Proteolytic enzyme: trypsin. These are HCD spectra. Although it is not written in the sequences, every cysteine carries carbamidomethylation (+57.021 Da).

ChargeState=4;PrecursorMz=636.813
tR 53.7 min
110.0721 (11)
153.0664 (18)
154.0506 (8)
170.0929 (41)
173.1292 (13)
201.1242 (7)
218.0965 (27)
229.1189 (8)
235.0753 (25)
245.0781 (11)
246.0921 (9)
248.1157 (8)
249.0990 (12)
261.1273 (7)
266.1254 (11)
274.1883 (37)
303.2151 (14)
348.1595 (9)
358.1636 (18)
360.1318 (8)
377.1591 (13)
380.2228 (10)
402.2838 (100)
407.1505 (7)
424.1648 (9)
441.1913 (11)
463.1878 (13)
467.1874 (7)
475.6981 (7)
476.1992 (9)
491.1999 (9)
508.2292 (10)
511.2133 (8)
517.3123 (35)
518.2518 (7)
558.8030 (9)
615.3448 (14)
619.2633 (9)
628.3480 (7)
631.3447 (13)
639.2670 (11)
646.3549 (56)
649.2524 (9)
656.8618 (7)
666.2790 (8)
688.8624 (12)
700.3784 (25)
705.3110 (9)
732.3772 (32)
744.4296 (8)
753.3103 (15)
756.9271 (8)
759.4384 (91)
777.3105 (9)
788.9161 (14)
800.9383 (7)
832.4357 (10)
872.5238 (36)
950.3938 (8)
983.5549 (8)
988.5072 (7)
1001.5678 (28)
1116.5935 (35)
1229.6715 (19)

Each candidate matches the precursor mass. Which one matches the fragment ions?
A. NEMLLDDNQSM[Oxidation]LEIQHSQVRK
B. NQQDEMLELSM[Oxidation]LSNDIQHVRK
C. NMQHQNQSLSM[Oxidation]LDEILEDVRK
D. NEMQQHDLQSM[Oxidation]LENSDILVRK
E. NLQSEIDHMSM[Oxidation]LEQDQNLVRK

Choice C (NMQHQNQSLSM[Oxidation]LDEILEDVRK).

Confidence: 99%
Ion assignments: 110.0721: imm H | 173.1292: int. SL-CO | 201.1242: int. SL | 218.0965: a(2) | 229.1189: int. LD | 235.0753: int. SM[Oxidation] | 245.0781: int. DE | 246.0921: b(2) | 261.1273: int. M[Oxidation]L | 266.1254: int. QH | 303.2151: y(2) | 348.1595: int. LSM[Oxidation] | 358.1636: int. LDE | 377.1591: b(6)²⁺ | 380.2228: y(6)²⁺ | 402.2838: y(3) | 441.1913: b(7)²⁺ | 463.1878: int. SM[Oxidation]LD | 475.6981: b(8)-H2O²⁺ | 508.2292: int. QHQN | 511.2133: b(4) | 517.3123: y(4) | 558.8030: y(9)²⁺ | 615.3448: y(10)²⁺ | 628.3480: y(5)-H2O | 639.2670: b(5) | 646.3549: y(5) | 656.8618: y(11)-CH4SO²⁺ | 688.8624: y(11)²⁺ | 700.3784: y(12)-CH4SO²⁺ | 732.3772: y(12)²⁺ | 753.3103: b(6) | 759.4384: y(6) | 788.9161: y(13)²⁺ | 832.4357: y(14)²⁺ | 872.5238: y(7) | 950.3938: b(8)-H2O | 983.5549: y(8)-H2O | 1001.5678: y(8) | 1116.5935: y(9) | 1229.6715: y(10)